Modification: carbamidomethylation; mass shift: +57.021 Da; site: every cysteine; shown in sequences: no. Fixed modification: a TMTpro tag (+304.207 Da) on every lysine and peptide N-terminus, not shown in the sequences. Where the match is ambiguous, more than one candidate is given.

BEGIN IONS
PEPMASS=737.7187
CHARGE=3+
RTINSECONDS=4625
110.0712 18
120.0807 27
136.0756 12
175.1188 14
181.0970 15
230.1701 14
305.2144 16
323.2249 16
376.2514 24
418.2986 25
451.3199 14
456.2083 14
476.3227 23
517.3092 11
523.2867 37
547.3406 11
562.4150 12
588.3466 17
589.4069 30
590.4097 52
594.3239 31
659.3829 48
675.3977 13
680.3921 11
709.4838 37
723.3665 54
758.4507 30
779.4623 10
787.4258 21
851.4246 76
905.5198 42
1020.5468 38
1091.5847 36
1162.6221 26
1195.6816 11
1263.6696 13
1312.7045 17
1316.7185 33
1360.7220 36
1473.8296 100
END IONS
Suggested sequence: AM[+15.9949]AEQPTAADFVAATLQR (99%)
Modifications: oxidation on M2; Theoretical neutral mass: 2210.1326 Da; Error: +0.8 ppm; Explained intensity: 56%; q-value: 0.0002; Order taken from the database: T15-Q17
Marked peaks: 120.0807 is Imm-F, 175.1188 is y1, 305.2144 is intact tag, 376.2514 is b1, 456.2083 is int(EQPT), 517.3092 is y4, 523.2867 is b2, 588.3466 is y5, 594.3239 is b3, 659.3829 is y6, 723.3665 is b4, 758.4507 is y7, 787.4258 is b5-64, 851.4246 is b5, 905.5198 is y8, 1020.5468 is y9, 1091.5847 is y10, 1162.6221 is y11, 1263.6696 is y12, 1360.7220 is y13

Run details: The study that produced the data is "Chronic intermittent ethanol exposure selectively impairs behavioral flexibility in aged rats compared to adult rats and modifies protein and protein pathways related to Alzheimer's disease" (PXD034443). The biological material was derived from Rattus norvegicus. Experimental condition: material: hippocampus; time: young adult (8 weeks old at start); tmt mix: ethanol gavage and water gavage rats; fraction: 24. Proteolysis was carried out with trypsin. Instrument = Q Exactive HF.